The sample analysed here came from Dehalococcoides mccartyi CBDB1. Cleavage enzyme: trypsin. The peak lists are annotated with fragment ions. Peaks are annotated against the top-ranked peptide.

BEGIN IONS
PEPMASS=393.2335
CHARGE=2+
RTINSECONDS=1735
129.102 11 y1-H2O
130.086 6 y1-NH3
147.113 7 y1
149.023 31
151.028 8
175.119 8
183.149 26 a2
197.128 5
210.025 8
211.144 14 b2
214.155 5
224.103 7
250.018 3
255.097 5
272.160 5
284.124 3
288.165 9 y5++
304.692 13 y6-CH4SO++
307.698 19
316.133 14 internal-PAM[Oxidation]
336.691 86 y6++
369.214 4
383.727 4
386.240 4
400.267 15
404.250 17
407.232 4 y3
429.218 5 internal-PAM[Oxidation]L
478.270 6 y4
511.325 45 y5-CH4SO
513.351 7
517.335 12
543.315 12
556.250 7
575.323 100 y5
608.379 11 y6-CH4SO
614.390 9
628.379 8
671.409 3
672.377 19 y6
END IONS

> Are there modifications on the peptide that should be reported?
Yes, this peptide carries oxidation on M5.

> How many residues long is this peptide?
A total of 7 residues.

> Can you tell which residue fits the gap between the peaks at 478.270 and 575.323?
Subtraction gives 97.053, which matches the residue mass of proline (P) (97.053).

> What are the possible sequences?
IPPAM[Oxidation]LK (prob. 0.99)

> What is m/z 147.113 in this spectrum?
m/z: 147.113 | Ion: y1 | Description: the last residue (K), charge 1+

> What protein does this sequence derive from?
3-isopropylmalate dehydratase small subunit (leuD, A0A916KLY0), residues 139 to 145.